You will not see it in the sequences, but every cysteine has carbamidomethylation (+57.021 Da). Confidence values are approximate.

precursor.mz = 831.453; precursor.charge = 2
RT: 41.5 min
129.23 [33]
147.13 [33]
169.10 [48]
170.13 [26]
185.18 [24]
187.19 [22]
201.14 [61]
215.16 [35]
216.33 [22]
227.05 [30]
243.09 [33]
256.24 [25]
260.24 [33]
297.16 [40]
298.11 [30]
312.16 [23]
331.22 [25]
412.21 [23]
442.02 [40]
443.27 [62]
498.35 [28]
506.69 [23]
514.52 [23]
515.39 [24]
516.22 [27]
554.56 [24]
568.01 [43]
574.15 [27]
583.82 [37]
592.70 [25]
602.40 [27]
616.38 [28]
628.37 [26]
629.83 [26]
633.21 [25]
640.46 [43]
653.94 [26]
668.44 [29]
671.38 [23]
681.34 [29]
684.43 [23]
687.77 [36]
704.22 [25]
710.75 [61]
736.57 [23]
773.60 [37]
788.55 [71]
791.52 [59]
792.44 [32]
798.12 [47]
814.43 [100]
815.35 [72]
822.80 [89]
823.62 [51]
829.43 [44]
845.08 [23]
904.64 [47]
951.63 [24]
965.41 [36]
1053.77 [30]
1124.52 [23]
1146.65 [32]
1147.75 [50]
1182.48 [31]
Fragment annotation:
| m/z | ion |
|---|---|
| 147.13 | y1 +K |
| 260.24 | y2 +L |
| 331.22 | y3 +A |
| 791.52 | y7 |
| 904.64 | y8 +I |
| 1146.65 | y10 +NK |
| 574.15 | y10++ |
| 710.75 | y13++ +SSV |
| 243.09 | b2 +EI |
| 516.22 | b5 +SSV |
| 129.23 | y1-H2O |
| 312.16 | b3-H2O |
| 498.35 | b5-H2O |
| 215.16 | a2 |
| 602.40 | a6 |
| 822.80 | precursor-H2O++ |
| 792.44 | y7 isotope |
Putative peptide: EISSVNKITETEALK
Certainty: 0.99
Formula: C71H124N18O27 | Monoisotopic mass: 1660.8883 Da | Bond coverage: 7 of 14 | Measured neutral mass: 1660.891 Da | Order not shown by the fragments: E1-I2, S3-V5, N6-K7, T9-E12

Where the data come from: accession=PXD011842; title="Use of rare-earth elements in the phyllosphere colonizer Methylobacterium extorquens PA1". The sample comes from Methylorubrum extorquens PA1. The sample: strain: PA1; material: bacterial cells. Proteins were subjected to digestion with trypsin. Run on Orbitrap Fusion, fragmented with HCD. The fragment scans are low resolution (about ±0.5 m/z).